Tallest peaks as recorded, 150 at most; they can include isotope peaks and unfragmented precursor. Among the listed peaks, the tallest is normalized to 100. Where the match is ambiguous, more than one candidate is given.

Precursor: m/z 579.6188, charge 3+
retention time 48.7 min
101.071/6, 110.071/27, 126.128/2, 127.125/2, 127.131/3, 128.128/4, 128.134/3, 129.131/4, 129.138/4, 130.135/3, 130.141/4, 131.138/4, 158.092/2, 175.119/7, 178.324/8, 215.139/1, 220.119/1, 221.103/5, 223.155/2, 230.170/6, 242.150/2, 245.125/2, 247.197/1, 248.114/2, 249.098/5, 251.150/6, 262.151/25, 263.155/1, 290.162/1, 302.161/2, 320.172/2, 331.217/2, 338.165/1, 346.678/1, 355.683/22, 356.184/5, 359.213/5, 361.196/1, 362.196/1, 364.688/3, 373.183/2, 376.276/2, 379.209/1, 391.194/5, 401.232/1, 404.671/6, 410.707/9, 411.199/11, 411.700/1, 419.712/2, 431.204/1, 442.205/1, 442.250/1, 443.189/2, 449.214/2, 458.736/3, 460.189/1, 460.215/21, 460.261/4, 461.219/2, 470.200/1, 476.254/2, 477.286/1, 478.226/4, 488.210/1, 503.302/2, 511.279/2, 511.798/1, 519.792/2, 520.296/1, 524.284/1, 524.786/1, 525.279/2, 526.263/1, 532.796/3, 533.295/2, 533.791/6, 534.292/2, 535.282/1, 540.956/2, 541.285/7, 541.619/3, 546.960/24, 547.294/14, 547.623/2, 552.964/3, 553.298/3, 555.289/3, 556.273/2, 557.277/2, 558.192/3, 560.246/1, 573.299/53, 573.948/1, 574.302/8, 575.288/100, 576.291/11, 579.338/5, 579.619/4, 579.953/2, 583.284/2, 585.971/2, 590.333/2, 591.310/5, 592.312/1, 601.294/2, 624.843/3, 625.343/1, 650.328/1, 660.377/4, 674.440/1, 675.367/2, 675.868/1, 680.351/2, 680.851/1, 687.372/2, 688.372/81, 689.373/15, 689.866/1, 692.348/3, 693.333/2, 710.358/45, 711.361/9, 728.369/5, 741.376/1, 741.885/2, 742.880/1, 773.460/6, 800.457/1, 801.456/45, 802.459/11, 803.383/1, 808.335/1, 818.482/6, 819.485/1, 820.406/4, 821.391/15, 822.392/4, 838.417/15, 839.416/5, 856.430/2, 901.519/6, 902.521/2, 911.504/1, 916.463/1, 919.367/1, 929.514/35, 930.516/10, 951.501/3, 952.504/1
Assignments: 175.12 -> y1; 262.15 -> y2; 391.19 -> y3; 558.19 -> y4; 808.34 -> y6; 404.67 -> y6^2+; 359.21 -> b1; 460.26 -> b2; 575.29 -> b3; 688.37 -> b4; 801.46 -> b5; 929.51 -> b6; 533.79 -> b7^2+; 590.33 -> b8^2+; 158.09 -> y1-NH3; 245.13 -> y2-NH3; 373.18 -> y3-H2O; 460.22 -> y4-H3PO4; 573.30 -> y5-H3PO4; 710.36 -> y6-H3PO4; 355.68 -> y6-H3PO4^2+; 838.42 -> y7-H3PO4; 919.37 -> y7-NH3; 419.71 -> y7-H3PO4^2+; 460.19 -> y7-NH3^2+; 951.50 -> y8-H3PO4; 476.25 -> y8-H3PO4^2+; 532.80 -> y9-H3PO4^2+; 442.25 -> b2-H2O; 557.28 -> b3-H2O; 911.50 -> b6-H2O; 525.28 -> b7-NH3^2+; 624.84 -> b9-H3PO4^2+; 331.22 -> a1; 660.38 -> a4; 773.46 -> a5; 901.52 -> a6; 546.96 -> prec-H3PO4^3+; 573.95 -> prec-NH3^3+; 579.62 -> prec^3+; 223.16 -> int HL-CO; 242.15 -> int LQ; 251.15 -> int HL; 379.21 -> int LQH; 101.07 -> Q immonium; 110.07 -> H immonium; 230.17 -> intact tag; 126.13 -> reporter; 127.13 -> reporter; 127.13 -> reporter; 128.13 -> reporter; 128.13 -> reporter; 129.13 -> reporter; 129.14 -> reporter; 130.14 -> reporter; 130.14 -> reporter; 131.14 -> reporter; 263.16 -> y2 13C; 356.18 -> y6-H3PO4^2+ 13C; 461.22 -> y4-H3PO4 13C; 533.30 -> y9-H3PO4^2+ 13C; 534.29 -> b7^2+ 13C; 547.29 -> prec-H3PO4^3+ 13C; 547.62 -> prec-H3PO4^3+ 13C2; 574.30 -> y5-H3PO4 13C; 576.29 -> b3 13C; 579.95 -> prec^3+ 13C; 625.34 -> b9-H3PO4^2+ 13C; 689.37 -> b4 13C; 711.36 -> y6-H3PO4 13C; 802.46 -> b5 13C; 839.42 -> y7-H3PO4 13C; 902.52 -> a6 13C; 930.52 -> b6 13C; 952.50 -> y8-H3PO4 13C
Rank 1: (tmt)-ETDLLQHLS(ph)ESR, 99%
Precursor error: +0.0 ppm; Share of listed intensity explained: 79%; Bonds covered: 11 of 11; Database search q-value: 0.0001; Precursor neutral mass: 1735.835 Da; Residues the ladder does not order: none

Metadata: Taxonomy: Mus musculus. Experimental condition: strain: C57BL/6J; material: quadriceps muscle; extract: TiO2 phosphopeptide enrichment (acetyl-lysine flow-through); sex: male; mixed groups: young, aged, aged + Corylin, pooled reference. The proteins had been digested by trypsin. Note that the instrument was Orbitrap Fusion Lumos.